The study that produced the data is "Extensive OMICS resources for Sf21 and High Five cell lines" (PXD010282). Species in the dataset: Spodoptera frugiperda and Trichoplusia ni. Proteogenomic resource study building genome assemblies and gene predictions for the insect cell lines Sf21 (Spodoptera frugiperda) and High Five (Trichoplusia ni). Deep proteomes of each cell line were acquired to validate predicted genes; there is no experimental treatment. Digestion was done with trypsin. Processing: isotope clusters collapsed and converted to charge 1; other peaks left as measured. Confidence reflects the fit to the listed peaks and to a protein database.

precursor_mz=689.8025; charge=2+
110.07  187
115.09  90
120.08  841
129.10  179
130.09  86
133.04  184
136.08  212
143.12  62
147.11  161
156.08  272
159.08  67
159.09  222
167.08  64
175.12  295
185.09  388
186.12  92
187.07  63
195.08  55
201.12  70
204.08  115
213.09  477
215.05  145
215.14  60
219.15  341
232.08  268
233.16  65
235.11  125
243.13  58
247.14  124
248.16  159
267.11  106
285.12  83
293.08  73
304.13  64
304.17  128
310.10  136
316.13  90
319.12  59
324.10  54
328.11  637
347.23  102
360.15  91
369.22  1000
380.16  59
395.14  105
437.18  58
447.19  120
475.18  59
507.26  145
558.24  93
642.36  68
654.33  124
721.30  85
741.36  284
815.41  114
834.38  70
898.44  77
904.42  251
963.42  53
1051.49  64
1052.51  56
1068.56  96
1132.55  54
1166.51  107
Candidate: DPDFYSFC(cam)VTK - firm, 99%
Chemical formula: C63H87N13O20S | Monoisotopic mass: 1377.5911 Da | Precursor mass error: -0.5 ppm | Cleavages seen: 9 of 10 | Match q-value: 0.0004 | Protein match: Actin-related protein 6 (LOC118280059, A0A2H1W5Z0) | Protein positions: 367-377 | Taxon: Spodoptera frugiperda | Observed mass: 1377.590 Da
Labelled peaks:
- F immonium, 120.08
- y1-H2O, 129.10
- y1-NH3, 130.09
- C(cam) immonium, 133.04
- Y immonium, 136.08
- y1, 147.11
- a2, 185.09
- b2-H2O, 195.08
- internal VT, 201.12
- b2, 213.09
- internal SF, 235.11
- y2, 248.16
- b3-H2O, 310.10
- b3, 328.11
- y3, 347.23
- internal SFC(cam), 395.14
- a4, 447.19
- b4, 475.18
- y4, 507.26
- y5, 654.33
- y6, 741.36
- y7, 904.42
- y8, 1051.49
- y9, 1166.51